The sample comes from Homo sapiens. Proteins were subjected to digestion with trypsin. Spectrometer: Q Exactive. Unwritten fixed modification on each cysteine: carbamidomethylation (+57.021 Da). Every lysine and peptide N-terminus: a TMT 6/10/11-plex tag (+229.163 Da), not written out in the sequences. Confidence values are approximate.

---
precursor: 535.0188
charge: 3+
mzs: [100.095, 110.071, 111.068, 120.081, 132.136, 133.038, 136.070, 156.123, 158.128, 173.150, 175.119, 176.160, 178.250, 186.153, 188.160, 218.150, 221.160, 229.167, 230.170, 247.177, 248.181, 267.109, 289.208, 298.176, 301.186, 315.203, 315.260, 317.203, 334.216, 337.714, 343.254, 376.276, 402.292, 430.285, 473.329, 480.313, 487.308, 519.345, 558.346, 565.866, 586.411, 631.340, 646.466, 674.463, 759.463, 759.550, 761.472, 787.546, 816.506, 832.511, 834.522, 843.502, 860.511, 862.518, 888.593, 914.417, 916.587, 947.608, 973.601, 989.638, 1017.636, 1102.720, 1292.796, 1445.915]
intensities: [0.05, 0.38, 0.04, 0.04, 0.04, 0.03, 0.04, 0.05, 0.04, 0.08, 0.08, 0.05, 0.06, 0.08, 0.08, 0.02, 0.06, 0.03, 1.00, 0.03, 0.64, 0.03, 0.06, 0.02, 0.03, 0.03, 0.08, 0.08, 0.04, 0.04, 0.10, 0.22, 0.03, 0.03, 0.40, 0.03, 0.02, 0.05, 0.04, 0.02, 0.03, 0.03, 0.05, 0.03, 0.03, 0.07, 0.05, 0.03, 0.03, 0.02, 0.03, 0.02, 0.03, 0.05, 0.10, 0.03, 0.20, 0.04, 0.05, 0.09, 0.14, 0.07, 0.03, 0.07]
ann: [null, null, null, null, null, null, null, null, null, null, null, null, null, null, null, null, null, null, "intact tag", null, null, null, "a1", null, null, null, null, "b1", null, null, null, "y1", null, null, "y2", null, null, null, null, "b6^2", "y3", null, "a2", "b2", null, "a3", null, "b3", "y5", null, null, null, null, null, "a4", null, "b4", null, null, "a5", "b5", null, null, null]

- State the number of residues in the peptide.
  The peptide is 8 residues long.

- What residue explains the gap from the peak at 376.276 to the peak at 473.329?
  The distance between the peaks is 97.053, which fits the residue mass of proline (P), 97.053.

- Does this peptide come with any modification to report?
  No, there is none to report.

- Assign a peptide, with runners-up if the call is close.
  * SKLETLPK (99%)

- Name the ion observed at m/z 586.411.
  You are looking at y3 at m/z 586.411, which corresponds to the last 3 residues (LPK), charge 1+.